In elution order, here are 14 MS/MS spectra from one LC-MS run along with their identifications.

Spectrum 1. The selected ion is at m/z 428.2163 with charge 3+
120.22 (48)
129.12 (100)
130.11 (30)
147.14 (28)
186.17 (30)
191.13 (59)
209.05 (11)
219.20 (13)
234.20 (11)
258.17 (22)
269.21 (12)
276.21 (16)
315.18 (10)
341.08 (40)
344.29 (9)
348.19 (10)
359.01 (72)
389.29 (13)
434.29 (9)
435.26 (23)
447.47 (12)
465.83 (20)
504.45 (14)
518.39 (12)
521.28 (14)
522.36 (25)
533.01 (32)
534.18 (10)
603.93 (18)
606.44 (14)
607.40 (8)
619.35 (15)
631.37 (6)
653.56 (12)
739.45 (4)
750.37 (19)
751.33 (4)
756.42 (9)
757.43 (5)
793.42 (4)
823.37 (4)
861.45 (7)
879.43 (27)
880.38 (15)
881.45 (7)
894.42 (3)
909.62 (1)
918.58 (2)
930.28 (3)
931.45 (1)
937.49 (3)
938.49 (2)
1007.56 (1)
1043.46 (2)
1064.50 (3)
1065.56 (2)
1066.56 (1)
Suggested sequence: AFGKEMTEIEK
Conf.: 0.99
Fragment assignments: 120.22 -> immonium F, 129.12 -> y1-18, 147.14 -> y1, 191.13 -> a2, 219.20 -> b2, 276.21 -> y2, 389.29 -> y3, 504.45 -> y8^2+ or b9^2+, 518.39 -> y4, 533.01 -> y9^2+, 606.44 -> y10^2+, 619.35 -> y5, 750.37 -> y6, 751.33 -> y6 M+1, 861.45 -> y7-18, 879.43 -> y7, 880.38 -> y7 M+1, 894.42 -> b8, 1064.50 -> y9, 1065.56 -> y9 M+1

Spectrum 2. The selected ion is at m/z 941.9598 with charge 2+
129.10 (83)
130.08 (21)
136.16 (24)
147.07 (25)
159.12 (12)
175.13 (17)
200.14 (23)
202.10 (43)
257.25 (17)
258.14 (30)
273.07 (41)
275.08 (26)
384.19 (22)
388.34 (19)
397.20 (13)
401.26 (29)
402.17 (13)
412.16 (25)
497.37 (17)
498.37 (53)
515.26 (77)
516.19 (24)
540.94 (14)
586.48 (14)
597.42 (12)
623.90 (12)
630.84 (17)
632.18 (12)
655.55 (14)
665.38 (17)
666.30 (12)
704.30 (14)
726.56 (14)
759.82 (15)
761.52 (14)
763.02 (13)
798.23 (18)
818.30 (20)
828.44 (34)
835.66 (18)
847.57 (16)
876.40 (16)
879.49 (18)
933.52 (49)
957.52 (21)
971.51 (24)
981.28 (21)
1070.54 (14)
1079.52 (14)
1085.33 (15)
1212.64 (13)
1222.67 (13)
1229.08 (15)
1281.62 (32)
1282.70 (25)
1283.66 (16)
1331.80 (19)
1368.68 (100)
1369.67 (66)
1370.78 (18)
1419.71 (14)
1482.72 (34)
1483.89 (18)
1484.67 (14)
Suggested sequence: NSAKNPWQEYNYLQK
Conf.: 0.99
Fragment assignments: 129.10 -> y1-18, 136.16 -> immonium Y, 147.07 -> y1, 159.12 -> immonium W, 202.10 -> b2, 257.25 -> y2-18, 258.14 -> y2-17, 273.07 -> b3, 275.08 -> y2, 384.19 -> b4-17, 388.34 -> y3, 401.26 -> b4, 497.37 -> b5-18, 515.26 -> b5, 516.19 -> b5 M+1, 665.38 -> y5, 828.44 -> y6, 957.52 -> y7, 1368.68 -> y10, 1369.67 -> y10 M+1, 1482.72 -> y11, 1483.89 -> y11 M+1

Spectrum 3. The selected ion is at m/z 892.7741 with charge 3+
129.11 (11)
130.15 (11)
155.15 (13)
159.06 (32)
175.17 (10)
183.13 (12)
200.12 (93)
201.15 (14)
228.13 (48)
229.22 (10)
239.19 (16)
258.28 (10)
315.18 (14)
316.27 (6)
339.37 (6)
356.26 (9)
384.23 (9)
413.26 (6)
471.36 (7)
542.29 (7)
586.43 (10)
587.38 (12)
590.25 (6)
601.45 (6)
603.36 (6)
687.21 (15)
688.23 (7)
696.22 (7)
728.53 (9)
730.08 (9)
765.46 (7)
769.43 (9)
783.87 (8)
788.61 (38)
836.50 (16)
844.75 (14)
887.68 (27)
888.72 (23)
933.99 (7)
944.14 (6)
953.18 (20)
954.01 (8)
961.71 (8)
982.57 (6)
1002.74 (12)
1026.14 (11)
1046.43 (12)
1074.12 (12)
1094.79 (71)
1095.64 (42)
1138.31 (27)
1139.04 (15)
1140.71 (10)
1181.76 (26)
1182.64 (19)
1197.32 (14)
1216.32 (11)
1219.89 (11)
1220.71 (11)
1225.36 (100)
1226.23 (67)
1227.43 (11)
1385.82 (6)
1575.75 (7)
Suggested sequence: NISSSPSVESLPGGREFTGSPPSSATK
Conf.: 0.90
Fragment assignments: 129.11 -> y1-18, 200.12 -> a2, 228.13 -> b2, 315.18 -> b3, 384.23 -> b4-18, 471.36 -> b5-18, 586.43 -> b6, 590.25 -> y6, 687.21 -> y7, 688.23 -> y7 M+1, 730.08 -> y22^3+, 788.61 -> y16^2+, 844.75 -> y17^2+, 944.14 -> y19-18^2+, 953.18 -> y19^2+, 1002.74 -> y20^2+, 1046.43 -> y21^2+, 1094.79 -> y22^2+, 1138.31 -> y23^2+, 1181.76 -> y24^2+, 1216.32 -> y25-18^2+, 1225.36 -> y25^2+, 1575.75 -> y16

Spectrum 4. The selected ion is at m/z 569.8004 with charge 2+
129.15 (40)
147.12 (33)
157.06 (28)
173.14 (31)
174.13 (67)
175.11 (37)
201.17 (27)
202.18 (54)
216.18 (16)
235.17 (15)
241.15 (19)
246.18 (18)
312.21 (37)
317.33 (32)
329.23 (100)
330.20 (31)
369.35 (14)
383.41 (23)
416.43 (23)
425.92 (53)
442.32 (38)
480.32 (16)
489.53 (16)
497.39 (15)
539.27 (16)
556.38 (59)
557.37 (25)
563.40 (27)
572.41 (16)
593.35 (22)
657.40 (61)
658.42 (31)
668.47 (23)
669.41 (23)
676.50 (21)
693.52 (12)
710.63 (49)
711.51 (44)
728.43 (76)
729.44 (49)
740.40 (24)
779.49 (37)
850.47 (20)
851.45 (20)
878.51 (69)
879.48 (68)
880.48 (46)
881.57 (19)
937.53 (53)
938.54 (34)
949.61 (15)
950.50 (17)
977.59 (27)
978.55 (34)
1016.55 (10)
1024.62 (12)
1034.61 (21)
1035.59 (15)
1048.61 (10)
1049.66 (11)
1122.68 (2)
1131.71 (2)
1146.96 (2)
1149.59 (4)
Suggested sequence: NSGTCLFVAVK
Conf.: 0.90
Fragment assignments: 129.15 -> y1-18, 147.12 -> y1, 174.13 -> a2, 202.18 -> b2, 241.15 -> b3-18, 246.18 -> y2, 317.33 -> y3, 416.43 -> y4, 563.40 -> y5, 676.50 -> y6, 779.49 -> y7, 880.48 -> y8, 881.57 -> y8 M+1, 937.53 -> y9, 938.54 -> y9 M+1, 1024.62 -> y10

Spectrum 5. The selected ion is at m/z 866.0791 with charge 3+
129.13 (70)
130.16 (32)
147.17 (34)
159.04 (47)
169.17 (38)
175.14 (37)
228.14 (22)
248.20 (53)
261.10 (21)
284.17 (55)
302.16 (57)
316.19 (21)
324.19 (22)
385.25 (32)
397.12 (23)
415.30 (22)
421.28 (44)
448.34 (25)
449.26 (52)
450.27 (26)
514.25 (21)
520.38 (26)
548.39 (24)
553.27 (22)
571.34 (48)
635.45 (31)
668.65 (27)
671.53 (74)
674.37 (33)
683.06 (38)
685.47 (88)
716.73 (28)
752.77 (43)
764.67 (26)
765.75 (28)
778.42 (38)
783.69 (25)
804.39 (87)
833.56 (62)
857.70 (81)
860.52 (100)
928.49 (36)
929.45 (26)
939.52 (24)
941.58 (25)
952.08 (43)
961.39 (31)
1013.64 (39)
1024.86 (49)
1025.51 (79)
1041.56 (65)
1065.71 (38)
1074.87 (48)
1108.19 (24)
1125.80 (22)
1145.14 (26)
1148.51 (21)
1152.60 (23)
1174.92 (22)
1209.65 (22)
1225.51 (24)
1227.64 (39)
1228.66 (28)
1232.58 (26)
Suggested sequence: VSDFVKENSPEHWLQNDWHTK
Conf.: 0.99
Fragment assignments: 129.13 -> y1-18, 147.17 -> y1, 159.04 -> immonium W, 169.17 -> b2-18, 248.20 -> y2, 284.17 -> b3-18, 302.16 -> b3, 385.25 -> y3, 449.26 -> b4, 548.39 -> b5, 553.27 -> y4-18, 571.34 -> y4, 683.06 -> y10^2+, 685.47 -> b12^2+, 716.73 -> y17^3+, 765.75 -> y18^3+, 778.42 -> b13^2+, 783.69 -> b19^3+, 804.39 -> y19^3+, 928.49 -> y7, 929.45 -> y7 M+1, 961.39 -> y15^2+, 1013.64 -> b17^2+, 1024.86 -> y16^2+, 1041.56 -> y8, 1074.87 -> y17^2+, 1148.51 -> y18^2+, 1174.92 -> b19^2+, 1209.65 -> y9-18, 1225.51 -> b20^2+, 1227.64 -> y9, 1228.66 -> y9 M+1, 1232.58 -> b11

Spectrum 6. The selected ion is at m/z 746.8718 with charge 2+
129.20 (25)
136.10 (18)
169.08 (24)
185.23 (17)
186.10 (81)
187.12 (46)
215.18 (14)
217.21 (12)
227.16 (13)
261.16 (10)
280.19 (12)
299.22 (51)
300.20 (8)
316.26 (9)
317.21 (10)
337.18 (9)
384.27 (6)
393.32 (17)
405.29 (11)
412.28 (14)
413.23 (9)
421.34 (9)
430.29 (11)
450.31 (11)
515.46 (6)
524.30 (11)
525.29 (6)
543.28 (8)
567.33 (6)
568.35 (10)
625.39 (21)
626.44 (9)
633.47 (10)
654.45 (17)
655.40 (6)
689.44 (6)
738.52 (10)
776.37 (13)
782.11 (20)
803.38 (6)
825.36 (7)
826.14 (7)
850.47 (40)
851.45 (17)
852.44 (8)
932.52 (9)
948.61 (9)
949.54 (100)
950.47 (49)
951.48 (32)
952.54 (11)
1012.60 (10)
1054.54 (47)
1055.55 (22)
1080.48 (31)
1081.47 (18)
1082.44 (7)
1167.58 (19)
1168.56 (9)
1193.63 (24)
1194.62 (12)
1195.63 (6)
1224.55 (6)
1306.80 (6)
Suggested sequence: EPVICTPVSSGFEK
Conf.: 0.90
Fragment assignments: 129.20 -> y1-18, 227.16 -> b2, 405.29 -> y3-18, 421.34 -> b4-18, 524.30 -> b5-18, 567.33 -> y5, 625.39 -> b6-18, 626.44 -> b6-18 M+1, 654.45 -> y6, 655.40 -> y6 M+1, 850.47 -> y8, 851.45 -> y8 M+1, 951.48 -> y9, 952.54 -> y9 M+1, 1054.54 -> y10, 1055.55 -> y10 M+1, 1167.58 -> y11, 1168.56 -> y11 M+1

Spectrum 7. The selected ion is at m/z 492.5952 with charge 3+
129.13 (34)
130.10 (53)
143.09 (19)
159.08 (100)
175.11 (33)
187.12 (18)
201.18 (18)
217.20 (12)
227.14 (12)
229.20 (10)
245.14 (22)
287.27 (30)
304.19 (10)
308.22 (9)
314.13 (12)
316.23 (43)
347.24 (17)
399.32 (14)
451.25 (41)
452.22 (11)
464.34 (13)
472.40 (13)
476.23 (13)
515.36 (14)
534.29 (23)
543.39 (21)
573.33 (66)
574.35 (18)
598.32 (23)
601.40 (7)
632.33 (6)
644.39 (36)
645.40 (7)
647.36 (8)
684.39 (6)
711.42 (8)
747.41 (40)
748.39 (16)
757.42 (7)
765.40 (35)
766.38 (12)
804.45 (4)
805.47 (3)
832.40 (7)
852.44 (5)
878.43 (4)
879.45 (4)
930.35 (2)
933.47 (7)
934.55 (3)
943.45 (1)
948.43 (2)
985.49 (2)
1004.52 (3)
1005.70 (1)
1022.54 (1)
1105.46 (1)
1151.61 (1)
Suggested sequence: KVPFAWCAPESLK
Conf.: 0.90
Fragment assignments: 129.13 -> y1-18, 130.10 -> y1-17, 159.08 -> immonium W, 287.27 -> y5^2+, 308.22 -> b3-17, 347.24 -> y3, 472.40 -> b4, 476.23 -> y4, 515.36 -> a5, 543.39 -> b5, 573.33 -> y5, 574.35 -> y5 M+1, 644.39 -> y6, 645.40 -> y6 M+1, 711.42 -> b6-18, 747.41 -> y7, 748.39 -> y7 M+1, 804.45 -> a7, 832.40 -> b7, 933.47 -> y8, 934.55 -> y8 M+1, 1004.52 -> y9, 1005.70 -> y9 M+1, 1151.61 -> y10

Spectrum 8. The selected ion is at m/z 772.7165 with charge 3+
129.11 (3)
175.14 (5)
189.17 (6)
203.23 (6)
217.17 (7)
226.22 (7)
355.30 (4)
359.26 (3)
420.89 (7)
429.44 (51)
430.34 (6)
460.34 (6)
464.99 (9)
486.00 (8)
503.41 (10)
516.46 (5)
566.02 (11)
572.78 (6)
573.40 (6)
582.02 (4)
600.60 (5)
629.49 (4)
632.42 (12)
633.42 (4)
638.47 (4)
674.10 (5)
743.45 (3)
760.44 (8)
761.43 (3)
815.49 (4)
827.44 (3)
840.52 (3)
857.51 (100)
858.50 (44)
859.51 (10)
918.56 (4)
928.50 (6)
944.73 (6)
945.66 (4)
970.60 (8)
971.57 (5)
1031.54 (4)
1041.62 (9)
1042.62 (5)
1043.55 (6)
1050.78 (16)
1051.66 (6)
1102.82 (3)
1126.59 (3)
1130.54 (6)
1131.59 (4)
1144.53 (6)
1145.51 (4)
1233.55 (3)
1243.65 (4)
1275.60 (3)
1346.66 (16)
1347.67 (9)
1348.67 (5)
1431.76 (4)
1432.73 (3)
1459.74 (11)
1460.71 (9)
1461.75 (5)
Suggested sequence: LCPDTRVEETMALPQEGSLAR
Conf.: 0.90
Fragment assignments: 175.14 -> y1, 189.17 -> a2, 217.17 -> b2, 359.26 -> y3, 429.44 -> y8^2+, 486.00 -> y9^2+, 503.41 -> y5, 572.78 -> b10^2+, 632.42 -> y6, 633.42 -> y6 M+1, 638.47 -> b11^2+, 674.10 -> b12^2+, 743.45 -> y7-17, 760.44 -> y7, 761.43 -> y7 M+1, 840.52 -> y8-17, 857.51 -> y8, 858.50 -> y8 M+1, 944.73 -> y17^2+, 970.60 -> y9, 971.57 -> y9 M+1, 1041.62 -> y10, 1042.62 -> y10 M+1, 1043.55 -> b9, 1050.78 -> y19^2+, 1126.59 -> b10-18, 1144.53 -> b10, 1145.51 -> b10 M+1, 1275.60 -> b11, 1346.66 -> b12, 1347.67 -> b12 M+1, 1459.74 -> b13, 1460.71 -> b13 M+1

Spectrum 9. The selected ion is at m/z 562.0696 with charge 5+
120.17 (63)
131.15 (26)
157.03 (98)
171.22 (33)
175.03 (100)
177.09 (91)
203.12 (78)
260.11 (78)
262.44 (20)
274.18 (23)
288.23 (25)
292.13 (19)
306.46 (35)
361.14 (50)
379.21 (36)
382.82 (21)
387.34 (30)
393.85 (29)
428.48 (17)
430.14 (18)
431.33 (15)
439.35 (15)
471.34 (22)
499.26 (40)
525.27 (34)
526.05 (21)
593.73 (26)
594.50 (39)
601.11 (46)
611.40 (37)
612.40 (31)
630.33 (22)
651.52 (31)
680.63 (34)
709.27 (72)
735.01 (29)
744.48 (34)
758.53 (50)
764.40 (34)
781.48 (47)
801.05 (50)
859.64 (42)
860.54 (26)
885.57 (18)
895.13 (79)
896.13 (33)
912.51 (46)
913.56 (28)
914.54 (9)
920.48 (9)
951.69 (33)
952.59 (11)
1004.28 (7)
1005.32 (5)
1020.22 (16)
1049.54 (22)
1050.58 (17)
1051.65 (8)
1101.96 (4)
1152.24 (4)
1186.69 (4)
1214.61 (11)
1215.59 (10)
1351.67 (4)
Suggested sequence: SDGFPTYHLACVVDDHHMGISHVLR
Conf.: 0.90
Fragment assignments: 120.17 -> immonium F, 157.03 -> y1-18, 175.03 -> y1 or a2, 203.12 -> b2, 260.11 -> b3, 288.23 -> y2, 387.34 -> y3, 525.27 -> y9^2+, 593.73 -> y10^2+, 611.40 -> y5, 651.52 -> y11^2+, 680.63 -> y18^3+, 709.27 -> y12^2+, 735.01 -> y19^3+, 744.48 -> b14-18^2+, 758.53 -> y13^2+, 781.48 -> y7, 801.05 -> y21^3+, 859.64 -> y15^2+, 895.13 -> y16^2+, 912.51 -> y8, 913.56 -> y8 M+1, 951.69 -> y17^2+, 1004.28 -> b18-18^2+, 1020.22 -> y18^2+, 1049.54 -> y9, 1050.58 -> y9 M+1, 1101.96 -> y19^2+, 1152.24 -> y20^2+, 1186.69 -> y10

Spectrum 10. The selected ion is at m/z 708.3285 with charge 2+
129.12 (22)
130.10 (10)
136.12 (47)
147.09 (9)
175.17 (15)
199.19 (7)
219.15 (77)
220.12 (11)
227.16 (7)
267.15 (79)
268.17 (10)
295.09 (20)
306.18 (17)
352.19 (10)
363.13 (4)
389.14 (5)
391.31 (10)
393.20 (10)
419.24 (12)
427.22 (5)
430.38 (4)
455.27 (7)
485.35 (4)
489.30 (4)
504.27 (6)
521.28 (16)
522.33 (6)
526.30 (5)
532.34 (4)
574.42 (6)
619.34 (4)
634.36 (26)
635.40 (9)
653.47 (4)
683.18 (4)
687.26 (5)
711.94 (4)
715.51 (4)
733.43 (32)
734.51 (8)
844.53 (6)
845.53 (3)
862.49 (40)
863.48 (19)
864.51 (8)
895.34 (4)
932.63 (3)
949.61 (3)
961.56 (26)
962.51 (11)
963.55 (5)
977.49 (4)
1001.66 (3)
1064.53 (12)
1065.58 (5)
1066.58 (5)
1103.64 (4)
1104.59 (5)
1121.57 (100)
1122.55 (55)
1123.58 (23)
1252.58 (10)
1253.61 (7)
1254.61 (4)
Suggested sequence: YMGCVEVLQSMR
Conf.: 0.90
Fragment assignments: 175.17 -> y1, 267.15 -> a2, 295.09 -> b2, 306.18 -> y2, 352.19 -> b3, 393.20 -> y3, 427.22 -> a4, 455.27 -> b4, 504.27 -> y4-17, 521.28 -> y4, 522.33 -> y4 M+1, 526.30 -> a5, 634.36 -> y5, 635.40 -> y5 M+1, 683.18 -> b6, 715.51 -> y6-18, 733.43 -> y6, 734.51 -> y6 M+1, 844.53 -> y7-18, 862.49 -> y7, 863.48 -> y7 M+1, 895.34 -> b8, 961.56 -> y8, 962.51 -> y8 M+1, 1064.53 -> y9, 1065.58 -> y9 M+1, 1103.64 -> y10-18, 1104.59 -> y10-17, 1121.57 -> y10, 1122.55 -> y10 M+1, 1252.58 -> y11, 1253.61 -> y11 M+1

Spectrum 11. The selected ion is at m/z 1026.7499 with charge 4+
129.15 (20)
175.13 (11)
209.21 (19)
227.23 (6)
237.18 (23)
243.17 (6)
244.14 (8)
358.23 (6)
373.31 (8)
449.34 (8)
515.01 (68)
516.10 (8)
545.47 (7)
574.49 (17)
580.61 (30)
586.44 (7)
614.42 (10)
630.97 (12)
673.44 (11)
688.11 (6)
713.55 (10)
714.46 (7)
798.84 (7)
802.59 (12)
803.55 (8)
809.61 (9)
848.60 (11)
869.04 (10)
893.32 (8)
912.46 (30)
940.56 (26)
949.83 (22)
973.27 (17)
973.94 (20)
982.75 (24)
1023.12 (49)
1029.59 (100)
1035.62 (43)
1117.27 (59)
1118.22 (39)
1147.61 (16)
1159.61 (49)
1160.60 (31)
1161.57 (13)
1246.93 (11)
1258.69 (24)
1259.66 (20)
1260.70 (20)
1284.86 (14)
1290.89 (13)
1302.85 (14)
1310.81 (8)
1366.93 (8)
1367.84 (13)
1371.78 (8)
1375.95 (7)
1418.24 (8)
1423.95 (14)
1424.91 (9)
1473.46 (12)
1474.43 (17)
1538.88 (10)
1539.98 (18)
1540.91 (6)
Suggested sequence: GVNGGKDFEQDILEDMYHAIKNEEIVMPEEQTGLVR
Conf.: 0.90
Fragment assignments: 129.15 -> a2, 175.13 -> y1, 243.17 -> a3, 515.01 -> y9^2+, 545.47 -> y5, 574.49 -> b11^2+, 580.61 -> y10^2+, 630.97 -> b12^2+, 673.44 -> y6, 802.59 -> y7, 809.61 -> b15^2+, 869.04 -> b23^3+, 949.83 -> b25^3+, 982.75 -> b26^3+, 1117.27 -> b20^2+, 1147.61 -> b11, 1159.61 -> y10, 1160.60 -> y10 M+1, 1258.69 -> y11, 1259.66 -> y11 M+1, 1260.70 -> b12, 1302.85 -> b23^2+, 1371.78 -> y12, 1423.95 -> b25^2+, 1473.46 -> b26^2+, 1538.88 -> b27^2+

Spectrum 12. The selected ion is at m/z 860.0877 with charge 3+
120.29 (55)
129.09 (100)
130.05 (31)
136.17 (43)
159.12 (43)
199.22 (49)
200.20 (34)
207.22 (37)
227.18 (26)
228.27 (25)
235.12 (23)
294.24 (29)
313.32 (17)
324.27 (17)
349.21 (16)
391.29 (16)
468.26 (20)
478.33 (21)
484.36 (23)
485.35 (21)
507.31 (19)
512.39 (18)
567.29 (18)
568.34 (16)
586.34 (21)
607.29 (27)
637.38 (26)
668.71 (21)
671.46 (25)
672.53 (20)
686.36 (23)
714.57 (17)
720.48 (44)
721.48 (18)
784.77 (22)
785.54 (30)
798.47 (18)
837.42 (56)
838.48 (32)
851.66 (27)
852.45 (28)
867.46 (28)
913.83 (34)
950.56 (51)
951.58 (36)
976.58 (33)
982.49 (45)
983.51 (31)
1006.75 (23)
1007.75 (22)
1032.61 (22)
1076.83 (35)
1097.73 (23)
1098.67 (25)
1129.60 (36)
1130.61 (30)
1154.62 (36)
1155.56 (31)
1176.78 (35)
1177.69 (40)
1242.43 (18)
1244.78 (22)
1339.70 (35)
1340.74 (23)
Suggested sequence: LLKETEDGHESPLFDFIESCLR
Conf.: 0.90
Fragment assignments: 120.29 -> immonium F, 199.22 -> a2, 227.18 -> b2, 391.29 -> y3, 478.33 -> y4, 484.36 -> b4, 512.39 -> b9^2+, 567.29 -> b5-18, 607.29 -> y5, 668.71 -> b12^2+, 686.36 -> a6, 720.48 -> y6, 721.48 -> y6 M+1, 784.77 -> y20^3+, 867.46 -> y7, 982.49 -> y8, 983.51 -> y8 M+1, 1129.60 -> y9, 1130.61 -> y9 M+1, 1176.78 -> y20^2+, 1242.43 -> y10, 1339.70 -> y11, 1340.74 -> y11 M+1

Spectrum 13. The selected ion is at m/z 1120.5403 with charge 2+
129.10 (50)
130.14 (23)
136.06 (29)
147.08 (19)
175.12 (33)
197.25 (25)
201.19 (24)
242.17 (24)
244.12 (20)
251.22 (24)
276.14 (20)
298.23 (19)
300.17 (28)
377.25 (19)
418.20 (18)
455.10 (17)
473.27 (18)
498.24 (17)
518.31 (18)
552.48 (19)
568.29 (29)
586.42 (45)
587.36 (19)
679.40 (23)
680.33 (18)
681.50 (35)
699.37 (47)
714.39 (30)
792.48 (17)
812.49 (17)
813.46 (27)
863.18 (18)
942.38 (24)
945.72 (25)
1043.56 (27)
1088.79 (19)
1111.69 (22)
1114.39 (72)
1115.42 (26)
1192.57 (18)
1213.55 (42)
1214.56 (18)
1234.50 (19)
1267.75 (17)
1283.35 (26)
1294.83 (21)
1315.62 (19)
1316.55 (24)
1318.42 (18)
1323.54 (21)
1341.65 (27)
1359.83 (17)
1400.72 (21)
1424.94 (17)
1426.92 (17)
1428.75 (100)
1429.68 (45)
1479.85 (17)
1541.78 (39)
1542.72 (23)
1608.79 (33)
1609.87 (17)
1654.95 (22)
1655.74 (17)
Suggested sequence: AGDQTLLISQVATSTMMDVCR
Conf.: 0.90
Fragment assignments: 129.10 -> b2, 175.12 -> y1, 244.12 -> b3, 377.25 -> y3, 473.27 -> b5, 568.29 -> b6-18, 586.42 -> b6, 587.36 -> b6 M+1, 681.50 -> b7-18, 699.37 -> b7, 812.49 -> b8, 942.38 -> y8, 1043.56 -> y9, 1111.69 -> precursor-18^2+, 1114.39 -> y10, 1115.42 -> y10 M+1, 1213.55 -> y11, 1214.56 -> y11 M+1, 1341.65 -> y12, 1428.75 -> y13, 1429.68 -> y13 M+1, 1541.78 -> y14, 1542.72 -> y14 M+1, 1654.95 -> y15

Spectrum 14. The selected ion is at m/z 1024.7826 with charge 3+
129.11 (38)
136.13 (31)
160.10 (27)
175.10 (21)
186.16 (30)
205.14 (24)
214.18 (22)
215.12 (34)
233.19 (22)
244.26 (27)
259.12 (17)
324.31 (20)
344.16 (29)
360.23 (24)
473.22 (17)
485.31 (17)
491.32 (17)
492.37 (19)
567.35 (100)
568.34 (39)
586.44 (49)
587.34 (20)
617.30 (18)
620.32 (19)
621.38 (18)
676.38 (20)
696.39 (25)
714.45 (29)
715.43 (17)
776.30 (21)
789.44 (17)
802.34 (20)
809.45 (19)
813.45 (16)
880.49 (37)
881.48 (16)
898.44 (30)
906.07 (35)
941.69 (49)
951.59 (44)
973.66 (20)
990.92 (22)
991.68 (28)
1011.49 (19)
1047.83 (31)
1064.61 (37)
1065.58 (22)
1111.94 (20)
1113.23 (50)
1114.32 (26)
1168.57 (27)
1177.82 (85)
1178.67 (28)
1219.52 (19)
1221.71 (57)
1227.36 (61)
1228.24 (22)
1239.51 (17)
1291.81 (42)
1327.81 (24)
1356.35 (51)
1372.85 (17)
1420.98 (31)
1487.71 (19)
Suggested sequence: MTEEEVEMLVAGHEDSNGCINYEAFVR
Conf.: 0.90
Fragment assignments: 136.13 -> immonium Y, 175.10 -> y1, 205.14 -> a2, 215.12 -> b2-18, 233.19 -> b2, 344.16 -> b3-18, 473.22 -> b4-18, 491.32 -> b4, 492.37 -> y4, 586.44 -> y10^2+, 620.32 -> b5, 898.44 -> y7, 906.07 -> y16^2+, 941.69 -> y17^2+, 951.59 -> b17^2+, 990.92 -> y18^2+, 1011.49 -> y8, 1047.83 -> y19^2+, 1113.23 -> y20^2+, 1168.57 -> y21-18^2+, 1177.82 -> y21^2+, 1227.36 -> y22^2+, 1291.81 -> y23^2+, 1356.35 -> y24^2+, 1372.85 -> y12, 1420.98 -> y25^2+, 1487.71 -> y13

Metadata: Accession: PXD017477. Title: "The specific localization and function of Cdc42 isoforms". Species sampled: Homo sapiens. The digest was prepared with trypsin. Precursors were fragmented using HCD; instrument: Orbitrap Fusion. Expect fragment mass errors of up to 0.5 m/z.